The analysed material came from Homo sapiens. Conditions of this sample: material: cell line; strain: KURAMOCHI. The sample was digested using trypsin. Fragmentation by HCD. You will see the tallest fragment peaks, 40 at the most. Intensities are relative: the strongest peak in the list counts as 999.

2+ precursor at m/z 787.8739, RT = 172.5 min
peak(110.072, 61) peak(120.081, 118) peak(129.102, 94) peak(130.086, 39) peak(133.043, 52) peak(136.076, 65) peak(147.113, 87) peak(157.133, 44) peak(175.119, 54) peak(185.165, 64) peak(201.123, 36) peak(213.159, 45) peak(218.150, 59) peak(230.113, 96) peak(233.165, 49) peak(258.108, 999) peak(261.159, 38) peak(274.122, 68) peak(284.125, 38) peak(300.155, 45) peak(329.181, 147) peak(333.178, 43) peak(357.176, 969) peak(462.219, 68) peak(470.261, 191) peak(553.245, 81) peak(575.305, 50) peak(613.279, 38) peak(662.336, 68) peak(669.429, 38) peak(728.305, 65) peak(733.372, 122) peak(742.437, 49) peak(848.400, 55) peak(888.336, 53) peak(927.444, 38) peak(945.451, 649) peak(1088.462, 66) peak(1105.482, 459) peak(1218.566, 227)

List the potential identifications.
(+43.01)-DVVIC(+57.02)PDASLEDAK, almost certain

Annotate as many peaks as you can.
129.102 y1-H2O
130.086 y1-NH3
133.043 imm C(cam)
147.113 y1
185.165 internal-VI-CO
201.123 y2-NH3
213.159 internal-VI
218.150 y2
230.113 a2
258.108 b2
274.122 internal-IC(+57.02)
284.125 internal-PDA
329.181 a3
333.178 y3
357.176 b3
462.219 y4
470.261 b4
553.245 y10 2+
575.305 y5
613.279 internal-PDASLE
662.336 y6
733.372 y7
848.400 y8
927.444 y9-H2O
945.451 y9
1088.462 y10-NH3
1105.482 y10
1218.566 y11

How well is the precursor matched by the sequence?
By calculation the m/z is 787.8720, which means an error of +2.4 ppm.